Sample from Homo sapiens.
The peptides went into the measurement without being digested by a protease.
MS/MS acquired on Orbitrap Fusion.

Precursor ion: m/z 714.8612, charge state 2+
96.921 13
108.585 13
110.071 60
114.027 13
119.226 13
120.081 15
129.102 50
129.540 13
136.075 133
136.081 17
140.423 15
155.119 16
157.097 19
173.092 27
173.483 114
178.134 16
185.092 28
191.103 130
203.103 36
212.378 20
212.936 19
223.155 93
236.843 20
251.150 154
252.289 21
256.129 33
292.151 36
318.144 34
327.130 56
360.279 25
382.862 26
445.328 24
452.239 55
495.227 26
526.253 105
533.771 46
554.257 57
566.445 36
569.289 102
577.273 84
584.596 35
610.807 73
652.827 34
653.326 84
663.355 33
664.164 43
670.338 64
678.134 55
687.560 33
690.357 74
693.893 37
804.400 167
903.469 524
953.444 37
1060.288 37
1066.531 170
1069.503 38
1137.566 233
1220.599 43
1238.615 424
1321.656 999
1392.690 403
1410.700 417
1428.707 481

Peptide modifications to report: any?
No, none to report.

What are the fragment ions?
191.103 y2, 292.151 y3, 526.253 y5, 251.150 b2, 577.273 b5, 690.357 b6, 804.400 b7, 903.469 b8, 452.239 b8^2+, 1066.531 b9, 533.771 b9^2+, 1137.566 b10, 569.289 b10^2+, 1238.615 b11, 670.338 b12^2+, 173.092 y2-H2O, 1220.599 b11-H2O, 610.807 b11-H2O^2+, 1321.656 b12-H2O, 223.155 a2, 1428.707 precursor, 185.092 int. TT-H2O, 203.103 int. TT, 327.130 int. PDN, 554.257 int. PDNIN, 653.326 int. PDNINV, 110.071 imm H, 136.075 imm Y

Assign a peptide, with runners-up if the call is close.
* HLPDNINVYATTA, very high

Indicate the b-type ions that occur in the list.
b2, b5, b6, b7, b8, b9, b10, b11 and b12.

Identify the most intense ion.
The signal at m/z 1321.656 is annotated b12-H2O: the first 12 residues (HLPDNINVYATT), charge 1+ after loss of water.

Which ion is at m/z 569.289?
The peak at m/z 569.289 belongs to b10^2+, i.e. the first 10 residues (HLPDNINVYA), charge 2+.

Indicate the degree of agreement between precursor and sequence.
theoretical_mz=714.8595; error=+2.3 ppm.